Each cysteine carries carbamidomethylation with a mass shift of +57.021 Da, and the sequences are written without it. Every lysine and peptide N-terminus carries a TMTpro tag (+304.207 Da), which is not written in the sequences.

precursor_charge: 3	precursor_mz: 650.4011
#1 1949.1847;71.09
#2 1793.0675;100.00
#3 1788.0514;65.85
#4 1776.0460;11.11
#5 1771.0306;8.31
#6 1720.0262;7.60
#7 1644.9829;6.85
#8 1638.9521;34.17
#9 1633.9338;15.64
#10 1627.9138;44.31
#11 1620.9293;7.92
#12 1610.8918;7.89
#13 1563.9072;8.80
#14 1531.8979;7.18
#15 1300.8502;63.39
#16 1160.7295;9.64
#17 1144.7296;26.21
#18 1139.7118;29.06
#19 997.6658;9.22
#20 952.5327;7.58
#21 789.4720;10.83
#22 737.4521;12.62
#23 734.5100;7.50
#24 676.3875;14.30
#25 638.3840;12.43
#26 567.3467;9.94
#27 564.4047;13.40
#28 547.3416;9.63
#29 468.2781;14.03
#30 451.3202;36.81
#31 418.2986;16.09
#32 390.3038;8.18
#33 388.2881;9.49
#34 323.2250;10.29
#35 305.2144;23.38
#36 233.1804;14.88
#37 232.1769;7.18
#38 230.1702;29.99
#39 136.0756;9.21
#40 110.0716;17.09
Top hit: LEELYNKK
Confidence in the match: near certain, 99%
Alternatives: none in contention
PTMs: only the fixed ones
Protein: 26S proteasome non-ATPase regulatory subunit 13 (PSMD13, A0A9F2N8A4)
Protein's organism: Python bivittatus
Precursor neutral mass: 1948.181 Da
Stretches of unproven order: N6-K7
Explained peaks:
#1 1949.1847;71.09 parent+
#2 1793.0675;100.00 n/a
#3 1788.0514;65.85 n/a
#4 1776.0460;11.11 n/a
#5 1771.0306;8.31 n/a
#6 1720.0262;7.60 n/a
#7 1644.9829;6.85 n/a
#8 1638.9521;34.17 n/a
#9 1633.9338;15.64 n/a
#10 1627.9138;44.31 n/a
#11 1620.9293;7.92 n/a
#12 1610.8918;7.89 n/a
#13 1563.9072;8.80 n/a
#14 1531.8979;7.18 y7+
#15 1300.8502;63.39 n/a
#16 1160.7295;9.64 y4+
#17 1144.7296;26.21 n/a
#18 1139.7118;29.06 n/a
#19 997.6658;9.22 y3+
#20 952.5327;7.58 b5+
#21 789.4720;10.83 b4+
#22 737.4521;12.62 n/a
#23 734.5100;7.50 n/a
#24 676.3875;14.30 b3+
#25 638.3840;12.43 n/a
#26 567.3467;9.94 n/a
#27 564.4047;13.40 n/a
#28 547.3416;9.63 b2+
#29 468.2781;14.03 n/a
#30 451.3202;36.81 y1+
#31 418.2986;16.09 b1+
#32 390.3038;8.18 a1+
#33 388.2881;9.49 n/a
#34 323.2250;10.29 n/a
#35 305.2144;23.38 cleaved tag
#36 233.1804;14.88 n/a
#37 232.1769;7.18 n/a
#38 230.1702;29.99 n/a
#39 136.0756;9.21 Imm-Y
#40 110.0716;17.09 n/a

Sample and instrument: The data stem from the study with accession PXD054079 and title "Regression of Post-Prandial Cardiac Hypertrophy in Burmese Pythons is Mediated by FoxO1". Sample origin: Python bivittatus. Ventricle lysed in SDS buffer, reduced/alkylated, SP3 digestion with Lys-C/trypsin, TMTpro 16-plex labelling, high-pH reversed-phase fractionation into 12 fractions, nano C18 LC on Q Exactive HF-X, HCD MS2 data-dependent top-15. Sample conditions: material: heart ventricle tissue; mixed: pooled feeding timepoints (TMT multiplex). Digest: trypsin. Data acquired on Q Exactive HF-X. Fragment peaks have been charge-reduced to 1+ wherever their charge could be determined.